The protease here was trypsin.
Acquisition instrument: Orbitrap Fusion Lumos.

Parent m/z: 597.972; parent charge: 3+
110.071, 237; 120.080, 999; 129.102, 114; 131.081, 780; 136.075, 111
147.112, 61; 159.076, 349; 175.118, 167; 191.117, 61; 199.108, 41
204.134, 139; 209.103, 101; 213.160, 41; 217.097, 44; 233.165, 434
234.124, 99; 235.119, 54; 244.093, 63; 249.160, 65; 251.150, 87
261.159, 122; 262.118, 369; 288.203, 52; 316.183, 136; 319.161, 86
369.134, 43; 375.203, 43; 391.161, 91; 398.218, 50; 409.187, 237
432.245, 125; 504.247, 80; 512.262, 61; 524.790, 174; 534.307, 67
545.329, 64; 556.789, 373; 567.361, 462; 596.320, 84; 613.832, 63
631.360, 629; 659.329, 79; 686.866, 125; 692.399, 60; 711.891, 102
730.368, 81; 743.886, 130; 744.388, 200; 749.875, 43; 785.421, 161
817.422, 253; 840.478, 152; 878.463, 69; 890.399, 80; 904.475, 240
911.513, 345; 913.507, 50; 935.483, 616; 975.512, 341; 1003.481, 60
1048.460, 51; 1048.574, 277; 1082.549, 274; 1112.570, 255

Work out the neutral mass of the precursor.
In daltons, 1790.894, from (m/z − 1.00728) × 3.

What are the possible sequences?
SAFNFIHAC[+57.0215]IPVM[+15.9949]LR
Probability: 0.99

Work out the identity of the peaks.
y1 at 175.118, y2 at 288.203, y4 at 534.307, y5 at 631.360, y5++ at 316.183, y7 at 904.475, y8 at 975.512, y9 at 1112.570, y9++ at 556.789, y11++ at 686.866, y12++ at 743.886, y13++ at 817.422, b2 at 159.076, b9 at 1048.460, y5-CH4SO at 567.361, y7-CH4SO at 840.478, y8-CH4SO at 911.513, y9-CH4SO at 1048.574, y9-CH4SO++ at 524.790, y12-CH4SO++ at 711.891, y13-CH4SO++ at 785.421, a2 at 131.081, int(HA) at 209.103, int(FN-CO) at 234.124, int(IH) at 251.150, int(FN) at 262.118, int(HAC[+57.0215]) at 369.134, int(FIH) at 398.218, int(FNF) at 409.187, int(NFIH) at 512.262, imm H at 110.071, imm F at 120.080, y12++ 13C at 744.388
Probably co-isolated: IFGGEFIIDGK, charge 2, m/z 598.32; its peaks: y1 at 147.112, y2 at 204.134, b2 at 261.159, y3 at 319.161, b4 at 375.203, y4 at 432.245, b5 at 504.247, y5 at 545.329, y6 at 692.399, y8 at 878.463, y9 at 935.483, y10 at 1082.549